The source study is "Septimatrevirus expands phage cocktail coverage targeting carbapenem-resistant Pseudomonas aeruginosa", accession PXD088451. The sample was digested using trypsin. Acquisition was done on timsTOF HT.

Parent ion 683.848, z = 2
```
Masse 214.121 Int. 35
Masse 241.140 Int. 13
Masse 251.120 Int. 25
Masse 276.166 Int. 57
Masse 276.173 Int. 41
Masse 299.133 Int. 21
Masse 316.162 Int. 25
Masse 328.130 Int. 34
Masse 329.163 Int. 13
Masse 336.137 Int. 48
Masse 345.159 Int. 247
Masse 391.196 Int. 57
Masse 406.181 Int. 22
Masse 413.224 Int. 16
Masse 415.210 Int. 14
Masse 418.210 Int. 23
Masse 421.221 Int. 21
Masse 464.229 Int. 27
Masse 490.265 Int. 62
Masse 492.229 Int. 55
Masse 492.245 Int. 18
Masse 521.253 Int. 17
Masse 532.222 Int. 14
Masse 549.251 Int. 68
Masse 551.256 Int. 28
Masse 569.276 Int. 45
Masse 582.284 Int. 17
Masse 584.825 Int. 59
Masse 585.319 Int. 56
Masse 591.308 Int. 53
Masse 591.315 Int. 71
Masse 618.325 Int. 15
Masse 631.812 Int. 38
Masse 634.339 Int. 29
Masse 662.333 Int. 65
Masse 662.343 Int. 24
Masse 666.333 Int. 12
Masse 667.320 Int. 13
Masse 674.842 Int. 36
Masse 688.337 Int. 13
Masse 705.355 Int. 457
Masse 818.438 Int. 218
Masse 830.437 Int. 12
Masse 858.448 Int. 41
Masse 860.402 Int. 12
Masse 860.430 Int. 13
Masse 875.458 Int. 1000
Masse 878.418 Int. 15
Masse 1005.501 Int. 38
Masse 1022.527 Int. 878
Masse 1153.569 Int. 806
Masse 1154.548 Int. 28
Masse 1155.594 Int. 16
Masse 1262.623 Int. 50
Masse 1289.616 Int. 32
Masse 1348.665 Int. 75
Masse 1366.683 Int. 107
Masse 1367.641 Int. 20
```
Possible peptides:
#1 NVMFGINTVDTR | 99%
PTMs: none; Chemical formula: C58H95N17O19S; Explained intensity: 82%; Bonds covered: 9 of 11; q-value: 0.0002
Matched peaks: 276.166 [y2] | 391.196 [y3] | 490.265 [y4] | 591.308 [y5] | 705.355 [y6] | 818.438 [y7] | 875.458 [y8] | 1022.527 [y9] | 1153.569 [y10] | 214.121 [b2] | 345.159 [b3] | 492.229 [b4] | 549.251 [b5] | 662.333 [b6] | 1005.501 [y9-NH3] | 328.130 [b3-NH3] | 532.222 [b5-NH3] | 860.402 [b8-NH3] | 521.253 [a5] | 634.339 [a6] | 674.842 [p-H2O++] | 1366.683 [p] | 336.137 [internal-MFG]